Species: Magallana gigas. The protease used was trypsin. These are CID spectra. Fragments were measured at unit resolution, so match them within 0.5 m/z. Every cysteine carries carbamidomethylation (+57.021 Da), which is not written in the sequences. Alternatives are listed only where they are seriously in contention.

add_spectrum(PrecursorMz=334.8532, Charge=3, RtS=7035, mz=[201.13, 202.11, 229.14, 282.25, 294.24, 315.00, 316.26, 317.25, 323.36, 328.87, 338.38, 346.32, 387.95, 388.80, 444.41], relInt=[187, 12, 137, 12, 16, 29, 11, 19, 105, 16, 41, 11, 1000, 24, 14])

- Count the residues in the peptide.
  8 residues.

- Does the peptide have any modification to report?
  No, nothing to report.

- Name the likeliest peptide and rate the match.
  DLVHMLFK
How sure: 99%

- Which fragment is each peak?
  201.13 -> a2+; 229.14 -> b2+; 338.38 -> y5++; 387.95 -> y6++

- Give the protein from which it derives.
  Large ribosomal subunit protein bL17m (A0A8W8MP53), residues 86 to 93.

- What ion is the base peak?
  m/z 387.95: y6++, the last 6 residues (VHMLFK), charge 2+.

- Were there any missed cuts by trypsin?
  None present.

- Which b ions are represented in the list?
  b2.